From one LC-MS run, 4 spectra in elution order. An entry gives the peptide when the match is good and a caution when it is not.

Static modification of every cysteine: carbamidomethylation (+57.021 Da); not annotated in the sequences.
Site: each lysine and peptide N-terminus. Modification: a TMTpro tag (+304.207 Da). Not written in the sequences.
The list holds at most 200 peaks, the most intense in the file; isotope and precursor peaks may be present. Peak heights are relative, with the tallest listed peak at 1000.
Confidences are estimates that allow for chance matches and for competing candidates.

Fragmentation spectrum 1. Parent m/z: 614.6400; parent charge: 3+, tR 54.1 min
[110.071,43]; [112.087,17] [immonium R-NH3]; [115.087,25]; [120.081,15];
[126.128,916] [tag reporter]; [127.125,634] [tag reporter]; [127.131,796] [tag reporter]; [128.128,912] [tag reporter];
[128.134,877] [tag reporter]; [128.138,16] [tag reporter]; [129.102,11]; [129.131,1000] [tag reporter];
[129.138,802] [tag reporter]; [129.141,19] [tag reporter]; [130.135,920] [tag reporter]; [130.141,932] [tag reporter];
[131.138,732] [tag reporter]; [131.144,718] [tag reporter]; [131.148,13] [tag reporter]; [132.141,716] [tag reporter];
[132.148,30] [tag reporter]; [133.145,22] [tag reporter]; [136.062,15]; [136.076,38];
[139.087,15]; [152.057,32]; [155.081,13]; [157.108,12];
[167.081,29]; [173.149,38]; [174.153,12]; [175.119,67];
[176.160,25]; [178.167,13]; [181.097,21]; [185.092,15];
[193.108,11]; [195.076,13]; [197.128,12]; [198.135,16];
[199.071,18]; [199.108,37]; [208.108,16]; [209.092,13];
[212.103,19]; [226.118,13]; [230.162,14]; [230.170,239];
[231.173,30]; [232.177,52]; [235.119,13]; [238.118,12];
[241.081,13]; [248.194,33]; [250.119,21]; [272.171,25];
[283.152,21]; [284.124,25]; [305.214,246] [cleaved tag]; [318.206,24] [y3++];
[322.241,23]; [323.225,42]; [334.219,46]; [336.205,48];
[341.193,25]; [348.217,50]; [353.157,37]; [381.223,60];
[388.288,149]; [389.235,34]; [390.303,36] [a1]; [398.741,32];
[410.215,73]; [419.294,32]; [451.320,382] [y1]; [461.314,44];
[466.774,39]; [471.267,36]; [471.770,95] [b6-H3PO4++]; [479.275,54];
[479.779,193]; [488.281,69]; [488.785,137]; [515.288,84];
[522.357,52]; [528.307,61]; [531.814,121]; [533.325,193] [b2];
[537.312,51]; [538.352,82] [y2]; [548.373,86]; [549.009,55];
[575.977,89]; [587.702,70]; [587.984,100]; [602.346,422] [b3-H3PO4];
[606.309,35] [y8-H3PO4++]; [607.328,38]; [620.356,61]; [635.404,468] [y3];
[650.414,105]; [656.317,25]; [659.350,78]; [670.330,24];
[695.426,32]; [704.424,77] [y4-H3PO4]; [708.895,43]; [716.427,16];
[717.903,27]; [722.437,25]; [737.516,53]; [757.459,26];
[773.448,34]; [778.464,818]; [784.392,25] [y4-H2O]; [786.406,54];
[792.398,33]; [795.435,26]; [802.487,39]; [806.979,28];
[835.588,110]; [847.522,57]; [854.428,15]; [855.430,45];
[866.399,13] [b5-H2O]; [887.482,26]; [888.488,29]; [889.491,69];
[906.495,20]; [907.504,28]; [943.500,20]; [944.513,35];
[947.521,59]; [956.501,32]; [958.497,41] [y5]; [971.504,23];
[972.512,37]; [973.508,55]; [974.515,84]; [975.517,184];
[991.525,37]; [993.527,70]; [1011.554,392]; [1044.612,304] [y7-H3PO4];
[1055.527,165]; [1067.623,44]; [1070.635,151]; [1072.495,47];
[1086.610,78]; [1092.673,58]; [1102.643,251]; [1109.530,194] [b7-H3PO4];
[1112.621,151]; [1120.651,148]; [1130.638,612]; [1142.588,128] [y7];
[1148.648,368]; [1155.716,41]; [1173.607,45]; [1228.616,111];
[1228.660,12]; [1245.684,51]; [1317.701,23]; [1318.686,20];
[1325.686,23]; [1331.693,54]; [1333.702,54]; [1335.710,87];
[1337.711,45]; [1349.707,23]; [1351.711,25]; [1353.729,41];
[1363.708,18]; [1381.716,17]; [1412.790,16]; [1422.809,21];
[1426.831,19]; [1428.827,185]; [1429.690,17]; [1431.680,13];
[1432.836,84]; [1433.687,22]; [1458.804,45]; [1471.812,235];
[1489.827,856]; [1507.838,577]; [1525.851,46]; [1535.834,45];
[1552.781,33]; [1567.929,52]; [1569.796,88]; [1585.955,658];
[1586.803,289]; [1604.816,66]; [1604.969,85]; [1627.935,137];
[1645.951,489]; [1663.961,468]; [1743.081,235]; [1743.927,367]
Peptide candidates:
#1 LDS(+79.97)PSRS(+79.97)PSK (confidence 0.95)

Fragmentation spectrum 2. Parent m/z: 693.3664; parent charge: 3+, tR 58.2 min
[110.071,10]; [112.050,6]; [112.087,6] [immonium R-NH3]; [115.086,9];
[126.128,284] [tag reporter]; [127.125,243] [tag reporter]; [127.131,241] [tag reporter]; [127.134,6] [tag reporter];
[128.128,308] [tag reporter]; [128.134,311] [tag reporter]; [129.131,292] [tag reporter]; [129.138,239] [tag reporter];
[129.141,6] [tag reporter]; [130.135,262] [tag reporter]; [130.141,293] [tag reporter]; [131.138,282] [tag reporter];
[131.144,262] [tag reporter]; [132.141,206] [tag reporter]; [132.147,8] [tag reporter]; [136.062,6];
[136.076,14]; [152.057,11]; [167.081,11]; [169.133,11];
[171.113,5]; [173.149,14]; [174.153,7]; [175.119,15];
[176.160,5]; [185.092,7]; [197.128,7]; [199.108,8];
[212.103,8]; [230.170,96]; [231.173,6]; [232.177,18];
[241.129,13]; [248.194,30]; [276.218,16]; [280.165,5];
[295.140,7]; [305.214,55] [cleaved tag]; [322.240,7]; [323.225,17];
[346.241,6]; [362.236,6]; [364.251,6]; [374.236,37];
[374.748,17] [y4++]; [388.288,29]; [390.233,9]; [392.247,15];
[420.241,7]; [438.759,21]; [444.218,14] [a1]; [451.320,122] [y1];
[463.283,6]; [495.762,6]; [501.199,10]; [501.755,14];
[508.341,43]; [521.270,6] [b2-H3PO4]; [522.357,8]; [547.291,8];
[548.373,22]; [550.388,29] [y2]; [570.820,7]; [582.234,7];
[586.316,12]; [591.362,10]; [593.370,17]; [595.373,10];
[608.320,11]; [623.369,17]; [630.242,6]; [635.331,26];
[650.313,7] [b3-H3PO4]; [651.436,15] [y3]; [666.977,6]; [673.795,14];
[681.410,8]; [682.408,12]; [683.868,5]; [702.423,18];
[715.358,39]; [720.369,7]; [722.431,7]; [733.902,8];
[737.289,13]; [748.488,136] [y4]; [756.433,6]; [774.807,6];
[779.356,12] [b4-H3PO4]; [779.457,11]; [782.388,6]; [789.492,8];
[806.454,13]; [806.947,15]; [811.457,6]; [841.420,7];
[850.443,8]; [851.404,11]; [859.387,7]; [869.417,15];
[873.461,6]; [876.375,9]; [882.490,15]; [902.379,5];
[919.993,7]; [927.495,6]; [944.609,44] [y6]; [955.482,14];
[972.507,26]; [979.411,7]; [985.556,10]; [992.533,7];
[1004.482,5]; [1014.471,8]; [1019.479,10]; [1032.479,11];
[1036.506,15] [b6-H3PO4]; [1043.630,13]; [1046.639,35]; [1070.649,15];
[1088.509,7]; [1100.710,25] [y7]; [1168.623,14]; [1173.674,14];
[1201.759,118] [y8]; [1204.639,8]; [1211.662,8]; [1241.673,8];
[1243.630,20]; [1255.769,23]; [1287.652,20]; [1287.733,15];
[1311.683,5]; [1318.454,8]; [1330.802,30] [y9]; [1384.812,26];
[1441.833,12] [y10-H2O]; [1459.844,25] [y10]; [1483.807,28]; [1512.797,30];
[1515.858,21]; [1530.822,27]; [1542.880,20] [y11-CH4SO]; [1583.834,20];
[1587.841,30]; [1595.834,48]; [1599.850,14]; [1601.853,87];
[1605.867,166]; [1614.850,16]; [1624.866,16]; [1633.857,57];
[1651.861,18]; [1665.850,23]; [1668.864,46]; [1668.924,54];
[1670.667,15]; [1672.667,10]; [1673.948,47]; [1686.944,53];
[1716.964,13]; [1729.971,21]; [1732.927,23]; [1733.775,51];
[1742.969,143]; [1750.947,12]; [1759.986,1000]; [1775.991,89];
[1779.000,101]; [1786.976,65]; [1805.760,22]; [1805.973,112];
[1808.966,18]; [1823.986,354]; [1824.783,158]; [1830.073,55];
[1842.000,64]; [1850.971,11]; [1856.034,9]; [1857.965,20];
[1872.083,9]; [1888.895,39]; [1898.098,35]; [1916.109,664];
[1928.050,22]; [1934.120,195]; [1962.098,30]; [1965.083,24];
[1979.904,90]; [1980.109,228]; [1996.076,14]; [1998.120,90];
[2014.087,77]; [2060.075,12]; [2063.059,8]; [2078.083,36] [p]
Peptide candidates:
#1 S(+79.97)M(+15.99)EETRPVPTVK (confidence 0.85)

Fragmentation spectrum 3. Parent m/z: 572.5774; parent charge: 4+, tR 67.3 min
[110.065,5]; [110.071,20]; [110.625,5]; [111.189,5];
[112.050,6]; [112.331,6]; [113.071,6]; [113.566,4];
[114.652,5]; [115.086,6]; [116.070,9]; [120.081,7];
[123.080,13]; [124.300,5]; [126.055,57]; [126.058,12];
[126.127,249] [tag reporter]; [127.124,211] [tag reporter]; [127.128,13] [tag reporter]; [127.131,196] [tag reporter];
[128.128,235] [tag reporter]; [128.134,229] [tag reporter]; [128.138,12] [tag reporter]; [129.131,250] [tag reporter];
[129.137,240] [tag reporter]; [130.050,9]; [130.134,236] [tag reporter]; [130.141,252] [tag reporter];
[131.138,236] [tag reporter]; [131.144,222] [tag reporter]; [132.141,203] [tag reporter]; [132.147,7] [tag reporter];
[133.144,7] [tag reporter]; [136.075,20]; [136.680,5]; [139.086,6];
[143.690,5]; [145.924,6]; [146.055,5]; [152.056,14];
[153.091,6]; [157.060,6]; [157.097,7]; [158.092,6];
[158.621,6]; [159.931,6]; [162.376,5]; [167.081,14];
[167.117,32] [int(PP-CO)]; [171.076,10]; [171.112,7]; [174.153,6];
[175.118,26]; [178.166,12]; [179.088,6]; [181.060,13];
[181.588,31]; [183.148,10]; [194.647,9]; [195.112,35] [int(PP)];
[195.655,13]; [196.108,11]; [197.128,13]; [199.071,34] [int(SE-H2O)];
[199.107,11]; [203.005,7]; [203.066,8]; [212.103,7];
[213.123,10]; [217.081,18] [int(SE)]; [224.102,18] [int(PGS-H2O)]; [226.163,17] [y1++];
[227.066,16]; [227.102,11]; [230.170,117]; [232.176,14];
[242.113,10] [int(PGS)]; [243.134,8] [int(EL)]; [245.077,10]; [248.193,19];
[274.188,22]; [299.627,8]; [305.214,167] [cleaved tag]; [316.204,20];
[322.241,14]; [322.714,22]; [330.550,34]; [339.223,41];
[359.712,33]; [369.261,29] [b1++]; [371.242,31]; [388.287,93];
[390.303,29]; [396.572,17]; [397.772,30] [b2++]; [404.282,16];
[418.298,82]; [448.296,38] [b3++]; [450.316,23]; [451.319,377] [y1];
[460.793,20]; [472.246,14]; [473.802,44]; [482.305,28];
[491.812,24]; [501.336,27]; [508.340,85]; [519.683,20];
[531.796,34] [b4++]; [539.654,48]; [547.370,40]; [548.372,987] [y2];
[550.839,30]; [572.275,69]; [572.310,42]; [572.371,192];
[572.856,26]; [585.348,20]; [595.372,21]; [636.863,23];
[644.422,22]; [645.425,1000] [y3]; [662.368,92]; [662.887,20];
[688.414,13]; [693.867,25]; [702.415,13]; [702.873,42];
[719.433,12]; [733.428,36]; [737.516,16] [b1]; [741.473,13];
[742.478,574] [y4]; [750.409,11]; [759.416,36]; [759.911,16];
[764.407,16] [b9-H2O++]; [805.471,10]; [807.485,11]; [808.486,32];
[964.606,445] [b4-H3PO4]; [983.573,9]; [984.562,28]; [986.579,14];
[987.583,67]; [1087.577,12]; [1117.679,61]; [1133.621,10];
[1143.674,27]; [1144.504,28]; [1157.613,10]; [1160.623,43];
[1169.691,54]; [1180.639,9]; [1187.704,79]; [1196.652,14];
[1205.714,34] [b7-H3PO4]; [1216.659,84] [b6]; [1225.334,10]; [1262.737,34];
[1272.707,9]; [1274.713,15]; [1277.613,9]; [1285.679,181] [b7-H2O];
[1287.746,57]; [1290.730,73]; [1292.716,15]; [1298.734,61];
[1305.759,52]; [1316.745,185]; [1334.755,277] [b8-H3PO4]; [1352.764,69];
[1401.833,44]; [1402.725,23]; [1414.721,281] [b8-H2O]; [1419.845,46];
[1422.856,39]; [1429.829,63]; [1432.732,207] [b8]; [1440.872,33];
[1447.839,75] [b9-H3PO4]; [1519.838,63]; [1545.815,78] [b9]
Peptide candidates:
#1 KGTS(+79.97)PGSELPPPK (confidence 0.95)

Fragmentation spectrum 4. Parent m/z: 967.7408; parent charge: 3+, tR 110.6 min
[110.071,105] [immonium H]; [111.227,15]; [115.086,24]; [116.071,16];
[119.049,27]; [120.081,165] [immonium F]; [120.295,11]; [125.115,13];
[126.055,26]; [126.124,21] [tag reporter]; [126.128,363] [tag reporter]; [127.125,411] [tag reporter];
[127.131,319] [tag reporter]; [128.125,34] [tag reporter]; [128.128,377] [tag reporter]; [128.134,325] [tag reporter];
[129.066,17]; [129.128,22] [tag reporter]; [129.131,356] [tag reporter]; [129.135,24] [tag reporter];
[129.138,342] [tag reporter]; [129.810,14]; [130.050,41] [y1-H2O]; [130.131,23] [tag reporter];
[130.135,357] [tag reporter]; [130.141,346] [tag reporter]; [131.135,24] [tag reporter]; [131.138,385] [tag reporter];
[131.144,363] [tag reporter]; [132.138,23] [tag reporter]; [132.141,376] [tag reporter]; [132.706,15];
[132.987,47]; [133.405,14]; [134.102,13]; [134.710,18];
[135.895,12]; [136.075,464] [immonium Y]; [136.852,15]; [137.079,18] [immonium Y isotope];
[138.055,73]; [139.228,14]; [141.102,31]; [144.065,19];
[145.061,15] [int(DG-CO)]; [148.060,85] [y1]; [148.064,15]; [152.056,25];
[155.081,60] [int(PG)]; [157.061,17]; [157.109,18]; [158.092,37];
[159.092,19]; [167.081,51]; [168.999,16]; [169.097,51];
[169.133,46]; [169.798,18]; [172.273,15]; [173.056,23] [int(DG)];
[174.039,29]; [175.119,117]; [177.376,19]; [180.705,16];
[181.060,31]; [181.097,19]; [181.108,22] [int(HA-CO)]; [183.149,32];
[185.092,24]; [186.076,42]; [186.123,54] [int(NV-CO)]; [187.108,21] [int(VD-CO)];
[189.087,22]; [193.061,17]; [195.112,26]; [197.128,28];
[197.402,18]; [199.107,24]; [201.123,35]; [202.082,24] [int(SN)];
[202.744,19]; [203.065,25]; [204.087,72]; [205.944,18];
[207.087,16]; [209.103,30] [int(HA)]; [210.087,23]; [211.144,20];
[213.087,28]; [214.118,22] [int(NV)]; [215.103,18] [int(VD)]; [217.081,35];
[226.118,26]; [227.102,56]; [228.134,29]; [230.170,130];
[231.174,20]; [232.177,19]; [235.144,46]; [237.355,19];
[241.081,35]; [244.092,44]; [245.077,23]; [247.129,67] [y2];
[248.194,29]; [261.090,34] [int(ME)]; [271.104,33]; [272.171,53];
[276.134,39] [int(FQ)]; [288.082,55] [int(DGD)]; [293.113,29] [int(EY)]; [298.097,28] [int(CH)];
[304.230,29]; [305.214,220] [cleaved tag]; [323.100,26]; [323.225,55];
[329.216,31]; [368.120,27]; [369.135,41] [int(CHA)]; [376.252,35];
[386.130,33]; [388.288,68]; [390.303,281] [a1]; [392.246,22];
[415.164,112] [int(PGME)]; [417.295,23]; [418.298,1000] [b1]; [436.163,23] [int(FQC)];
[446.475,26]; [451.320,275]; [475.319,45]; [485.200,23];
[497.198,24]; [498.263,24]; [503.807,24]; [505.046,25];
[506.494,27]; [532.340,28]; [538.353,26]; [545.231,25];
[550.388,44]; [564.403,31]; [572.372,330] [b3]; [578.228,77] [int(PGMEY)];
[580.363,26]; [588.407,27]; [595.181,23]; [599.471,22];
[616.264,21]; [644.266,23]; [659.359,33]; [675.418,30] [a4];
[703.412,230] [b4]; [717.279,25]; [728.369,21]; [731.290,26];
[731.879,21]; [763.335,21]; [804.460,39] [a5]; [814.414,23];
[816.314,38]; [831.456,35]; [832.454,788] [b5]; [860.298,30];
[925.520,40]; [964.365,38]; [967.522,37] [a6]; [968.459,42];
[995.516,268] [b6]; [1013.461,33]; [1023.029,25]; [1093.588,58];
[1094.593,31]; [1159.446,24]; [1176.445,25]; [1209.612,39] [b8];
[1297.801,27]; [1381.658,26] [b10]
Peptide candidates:
#1 LPGMEYVDGDFQCHAFDS(+79.97)SNVE (confidence 0.50)
#2 LPGMEYVDGDFQCHAFDSS(+79.97)NVE (confidence 0.40)
The peaks do not settle the modification site.

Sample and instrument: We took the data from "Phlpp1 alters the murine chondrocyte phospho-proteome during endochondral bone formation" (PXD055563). Origin (species): Mus musculus. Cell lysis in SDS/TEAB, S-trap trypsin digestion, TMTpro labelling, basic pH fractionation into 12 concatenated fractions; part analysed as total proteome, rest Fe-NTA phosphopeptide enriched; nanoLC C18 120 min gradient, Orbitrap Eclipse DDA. The proteins were cleaved with trypsin.